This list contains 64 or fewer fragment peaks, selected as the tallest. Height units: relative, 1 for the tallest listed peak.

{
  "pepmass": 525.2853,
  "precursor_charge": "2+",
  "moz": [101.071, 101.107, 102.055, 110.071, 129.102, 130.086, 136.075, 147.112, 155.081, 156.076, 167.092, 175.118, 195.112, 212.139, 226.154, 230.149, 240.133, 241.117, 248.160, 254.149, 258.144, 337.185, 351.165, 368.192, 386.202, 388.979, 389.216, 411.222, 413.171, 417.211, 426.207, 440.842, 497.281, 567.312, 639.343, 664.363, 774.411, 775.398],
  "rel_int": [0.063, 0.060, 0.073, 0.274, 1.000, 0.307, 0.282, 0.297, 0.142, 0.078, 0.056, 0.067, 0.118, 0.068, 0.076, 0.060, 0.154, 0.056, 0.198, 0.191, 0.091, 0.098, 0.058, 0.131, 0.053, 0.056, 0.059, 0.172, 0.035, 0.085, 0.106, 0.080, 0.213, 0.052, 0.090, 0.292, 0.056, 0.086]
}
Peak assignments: 147.112 is y1 +K, 248.160 is y2 +T, 411.222 is y3 +Y, 567.312 is y5 +GV, 664.363 is y6 +P, 258.144 is b2 +KE, 386.202 is b3 +Q, 639.343 is b6 +PGV, 129.102 is y1-18, 130.086 is y1-17, 774.411 is y7-18, 775.398 is y7-17, 240.133 is b2-18, 241.117 is b2-17, 368.192 is b3-18, 101.107 is a1, 230.149 is a2, 155.081 is PG internal, 254.149 is PGV internal, 417.211 is PGVY internal, 101.071 is immonium Q, 102.055 is immonium E, 136.075 is immonium Y
Best hit: KEQPGVYTK, secure
Chemical formula: C47H76N12O15
Matched intensity: 73%
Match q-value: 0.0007
Source protein: Plasma kallikrein (Klkb1, P14272)
Taxon: Rattus norvegicus
Observed mass: 1048.556 Da
Residues whose order the peaks leave open: K1-E2, G5-V6

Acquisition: The sample was obtained from Rattus norvegicus. The study defines the protein composition of scent marks deposited by female rats and compares it with voided urine and clitoral gland extracts to identify the tissue origin of scent proteins. Samples come from Brown Norway and Wistar Han laboratory females and from wild-caught females, and were analysed by label-free quantitative proteomics. Conditions of this sample: method: nanoLC-MS/MS, data-dependent acquisition, label-free. The enzyme used for digestion was trypsin.